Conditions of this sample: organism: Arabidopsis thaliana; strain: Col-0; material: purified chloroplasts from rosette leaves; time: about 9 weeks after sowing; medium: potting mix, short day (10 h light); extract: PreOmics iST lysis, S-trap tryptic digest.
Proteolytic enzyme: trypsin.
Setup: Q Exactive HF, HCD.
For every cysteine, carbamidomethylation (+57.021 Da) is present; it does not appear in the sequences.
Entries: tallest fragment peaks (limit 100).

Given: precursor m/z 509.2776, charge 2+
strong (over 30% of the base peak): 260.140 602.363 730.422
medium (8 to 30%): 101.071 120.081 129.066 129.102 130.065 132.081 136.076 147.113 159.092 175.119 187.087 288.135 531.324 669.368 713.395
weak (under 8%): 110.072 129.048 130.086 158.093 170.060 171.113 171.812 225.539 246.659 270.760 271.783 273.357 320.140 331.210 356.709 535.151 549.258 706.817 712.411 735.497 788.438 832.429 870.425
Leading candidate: TWQASLGVR
Probability correct: 99%
Next best: none close
Calculated mass: 1016.5403 Da
Mass error: +0.3 ppm
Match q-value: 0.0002
Observed mass: 1016.541 Da
Order not fixed by the main ion series: T1-W2, S5-L6, G7-V8
Fragment assignments:
101.071	Imm-Q
158.093	y1-NH3
159.092	Imm-W
171.113	LG internal
175.119	y1
260.140	a2
288.135	b2
331.210	y3
356.709	y7-H2O^2
531.324	y5
602.363	y6
712.411	y7-H2O
713.395	y7-NH3
730.422	y7